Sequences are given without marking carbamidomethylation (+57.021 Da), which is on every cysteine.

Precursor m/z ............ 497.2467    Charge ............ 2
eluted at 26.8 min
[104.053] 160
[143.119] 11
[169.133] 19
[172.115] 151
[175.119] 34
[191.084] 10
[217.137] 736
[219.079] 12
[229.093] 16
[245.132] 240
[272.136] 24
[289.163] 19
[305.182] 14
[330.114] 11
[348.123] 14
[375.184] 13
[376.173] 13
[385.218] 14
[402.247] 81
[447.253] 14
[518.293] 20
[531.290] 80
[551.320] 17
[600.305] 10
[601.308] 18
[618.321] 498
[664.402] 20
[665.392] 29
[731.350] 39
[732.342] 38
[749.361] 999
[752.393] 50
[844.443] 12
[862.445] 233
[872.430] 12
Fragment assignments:
175.119: y1 +R
289.163: y2 +N
402.247: y3 +L
531.290: y4 +E
618.321: y5 +S
749.361: y6 +M
375.184: y6^2+
862.445: y7 +L
245.132: b2 +ML
376.173: b3 +M
272.136: y2-NH3
385.218: y3-NH3
600.305: y5-H2O
731.350: y6-H2O
732.342: y6-NH3
844.443: y7-H2O
217.137: a2
191.084: internal MS-CO
219.079: internal MS
330.114: internal MSE-H2O
348.123: internal MSE
104.053: imm(M)
Peptide: MLMSELNR, probability 0.99
Cleavages seen: 7 of 7; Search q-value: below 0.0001; Source protein: NADH-quinone oxidoreductase subunit D (nqo4, A0A0D8FXH2); Observed mass: 992.479 Da
Another precursor seems to contribute: GGNVLFVGTK, 2+, precursor 496.28. Ions: b3 229.093, y3 305.182, y5 551.320, y6 664.402

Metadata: Species sampled: Ferrimicrobium acidiphilum DSM 19497. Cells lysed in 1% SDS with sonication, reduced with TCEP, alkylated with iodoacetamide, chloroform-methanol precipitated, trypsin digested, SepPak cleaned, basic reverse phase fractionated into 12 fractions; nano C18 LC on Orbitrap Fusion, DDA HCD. Sample details: strain: DSM 19497; material: cells. Enzyme used for proteolysis: trypsin. Instrument: Orbitrap Fusion; fragmentation: HCD.